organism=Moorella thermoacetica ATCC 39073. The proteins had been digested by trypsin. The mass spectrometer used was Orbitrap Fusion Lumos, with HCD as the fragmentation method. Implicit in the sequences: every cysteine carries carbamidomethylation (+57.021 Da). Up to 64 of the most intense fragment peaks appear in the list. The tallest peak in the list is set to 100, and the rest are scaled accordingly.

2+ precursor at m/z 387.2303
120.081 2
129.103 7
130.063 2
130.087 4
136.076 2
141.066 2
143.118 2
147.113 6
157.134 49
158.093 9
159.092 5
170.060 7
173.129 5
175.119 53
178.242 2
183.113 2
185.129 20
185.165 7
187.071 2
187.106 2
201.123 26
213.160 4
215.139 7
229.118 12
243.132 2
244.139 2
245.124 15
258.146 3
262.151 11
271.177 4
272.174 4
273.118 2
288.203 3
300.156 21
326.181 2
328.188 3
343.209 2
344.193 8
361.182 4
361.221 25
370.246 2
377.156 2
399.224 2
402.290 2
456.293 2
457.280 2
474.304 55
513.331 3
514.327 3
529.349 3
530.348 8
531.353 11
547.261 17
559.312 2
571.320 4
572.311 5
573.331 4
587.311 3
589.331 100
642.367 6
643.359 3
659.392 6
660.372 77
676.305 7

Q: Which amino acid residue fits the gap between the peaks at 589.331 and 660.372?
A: Gap 71.041: alanine (A), residue mass 71.037.

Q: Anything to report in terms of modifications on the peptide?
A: None.

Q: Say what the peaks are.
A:
ion	m/z
y1	175.119
y2	262.151
y3	361.221
y4	474.304
y5	589.331
y6	660.372
b2	185.129
b3	300.156
y1-NH3	158.093
y2-H2O	244.139
y2-NH3	245.124
y3-H2O	343.209
y3-NH3	344.193
y4-H2O	456.293
y4-NH3	457.280
y5-H2O	571.320
a2	157.134
IV-CO internal	185.165
AD internal	187.071
VS internal	187.106
DI-CO internal	201.123
IV internal	213.160
DI internal	229.118
DIV internal	328.188
ADIV internal	399.224

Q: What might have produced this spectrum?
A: LADIVSR (near certain)

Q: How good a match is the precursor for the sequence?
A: With a calculated m/z of 387.2294, the error comes to +2.3 ppm.

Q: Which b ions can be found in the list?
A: b2 and b3.

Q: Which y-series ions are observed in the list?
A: y1, y2, y3, y4, y5 and y6.

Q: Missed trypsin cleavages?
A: The peptide contains none.